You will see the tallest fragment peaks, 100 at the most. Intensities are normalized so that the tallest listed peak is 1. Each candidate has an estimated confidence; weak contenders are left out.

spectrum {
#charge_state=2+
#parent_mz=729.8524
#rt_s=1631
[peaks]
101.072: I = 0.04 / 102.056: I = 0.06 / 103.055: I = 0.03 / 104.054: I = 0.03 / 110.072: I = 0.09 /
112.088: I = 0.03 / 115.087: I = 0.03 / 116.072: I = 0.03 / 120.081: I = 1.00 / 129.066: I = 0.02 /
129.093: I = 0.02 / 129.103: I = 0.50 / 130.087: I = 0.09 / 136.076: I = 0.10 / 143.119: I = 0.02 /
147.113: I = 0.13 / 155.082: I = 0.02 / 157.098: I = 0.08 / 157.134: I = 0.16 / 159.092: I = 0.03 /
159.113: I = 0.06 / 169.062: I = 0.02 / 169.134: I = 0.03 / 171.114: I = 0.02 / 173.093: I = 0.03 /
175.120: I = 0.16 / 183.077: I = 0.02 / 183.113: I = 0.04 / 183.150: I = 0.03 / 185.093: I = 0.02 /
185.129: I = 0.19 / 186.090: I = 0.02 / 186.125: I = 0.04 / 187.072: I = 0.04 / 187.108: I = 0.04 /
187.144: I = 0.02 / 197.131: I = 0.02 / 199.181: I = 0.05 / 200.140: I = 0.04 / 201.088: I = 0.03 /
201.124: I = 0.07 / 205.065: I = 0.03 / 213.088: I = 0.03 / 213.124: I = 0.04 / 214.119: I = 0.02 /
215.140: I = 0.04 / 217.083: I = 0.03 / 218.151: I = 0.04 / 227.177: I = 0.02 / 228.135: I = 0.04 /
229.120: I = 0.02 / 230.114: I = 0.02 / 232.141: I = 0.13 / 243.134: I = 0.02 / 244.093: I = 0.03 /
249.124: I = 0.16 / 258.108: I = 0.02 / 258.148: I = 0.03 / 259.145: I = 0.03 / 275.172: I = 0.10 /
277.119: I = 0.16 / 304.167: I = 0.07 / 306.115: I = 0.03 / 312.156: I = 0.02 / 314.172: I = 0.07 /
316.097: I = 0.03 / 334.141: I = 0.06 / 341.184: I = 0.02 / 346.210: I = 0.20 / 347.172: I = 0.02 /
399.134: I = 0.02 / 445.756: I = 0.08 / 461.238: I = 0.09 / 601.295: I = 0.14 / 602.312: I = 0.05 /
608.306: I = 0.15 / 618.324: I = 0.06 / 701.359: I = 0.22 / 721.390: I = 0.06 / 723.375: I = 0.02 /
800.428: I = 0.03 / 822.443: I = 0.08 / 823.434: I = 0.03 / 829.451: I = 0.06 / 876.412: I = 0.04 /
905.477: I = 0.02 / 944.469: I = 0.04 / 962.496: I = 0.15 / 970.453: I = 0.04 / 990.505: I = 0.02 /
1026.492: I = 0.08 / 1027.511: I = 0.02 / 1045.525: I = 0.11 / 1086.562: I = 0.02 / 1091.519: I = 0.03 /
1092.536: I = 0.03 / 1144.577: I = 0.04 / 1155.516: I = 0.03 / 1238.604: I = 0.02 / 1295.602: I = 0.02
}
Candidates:
- GVFEGM[+15.9949]TIFDAGAK (confidence 0.99)
Error: +2.9 ppm; Backbone bonds with an ion: 11 of 13; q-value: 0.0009; Order not fixed by the main ion series: G1-V2, G5-M6
Matched peaks: AG-CO internal = 101.072; imm E = 102.056; imm M = 104.054; imm F = 120.081; AG internal = 129.066; a2 = 129.103; y1-NH3 = 130.087; y1 = 147.113; b2 = 157.098; EG-H2O internal = 169.062; EG internal = 187.072; TI-CO internal = 187.144; TI-H2O internal = 197.131; y2-H2O = 200.140; y2-NH3 = 201.124; GM[+15.9949] internal = 205.065; TI internal = 215.140; y2 = 218.151; DAG internal = 244.093; FE-CO internal = 249.124; y3-NH3 = 258.148; y3 = 275.172; FE internal = 277.119; b3 = 304.167; GM[+15.9949]T internal = 306.115; FEG internal = 334.141; y4 = 346.210; y5 = 461.238; y6 = 608.306; y7 = 721.390; y8 = 822.443; y9-CH4SO = 905.477; y10-CH4SO = 962.496; y10 = 1026.492; y12-CH4SO = 1238.604

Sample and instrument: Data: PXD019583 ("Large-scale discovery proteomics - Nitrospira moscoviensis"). Organism of origin: Nitrospira moscoviensis. Conditions of this sample: strain: M-1; genome: NZ_CP011801.1; material: cells; medium: NOB mineral salts medium with nitrite; setting: membrane bioreactor, steady state; extract: membrane protein fraction (DDM solubilised). Digestion enzyme: trypsin. Note that the instrument was Q Exactive.